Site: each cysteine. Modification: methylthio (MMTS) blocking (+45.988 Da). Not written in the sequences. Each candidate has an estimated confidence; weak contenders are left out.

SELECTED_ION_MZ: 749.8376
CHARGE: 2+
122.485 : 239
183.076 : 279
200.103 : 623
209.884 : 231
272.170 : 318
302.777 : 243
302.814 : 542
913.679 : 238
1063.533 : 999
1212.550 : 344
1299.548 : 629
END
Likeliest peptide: AQSCPTFLCALPR
Conf.: 0.90
Modifications: only the fixed ones
Precursor mass error: +0.4 ppm
Bonds covered: 4 of 12
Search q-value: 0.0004
Source protein: ATP synthase mitochondrial F1 complex assembly factor 1 (ATPAF1, Q5TC12)
Neutral mass: 1497.661 Da
Order taken from the database: A1-Q2, P5-L11, P12-R13
Interpreted peaks:
| m/z | ion |
|---|---|
| 183.076 | b2-NH3 |
| 200.103 | b2 |
| 272.170 | y2 |
| 1063.533 | y9 |
| 1212.550 | y10 |
| 1299.548 | y11 |

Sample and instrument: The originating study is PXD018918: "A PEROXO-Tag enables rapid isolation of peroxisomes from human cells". Derived from Homo sapiens. Recorded for this sample: strain: HEK293T; material: whole-cell lysate; extract: none (whole-cell digest); pool: Control-PEROXO and HA-PEROXO cells combined, high pH fractionated. Enzyme: trypsin. Instrument for these spectra: Q Exactive HF-X.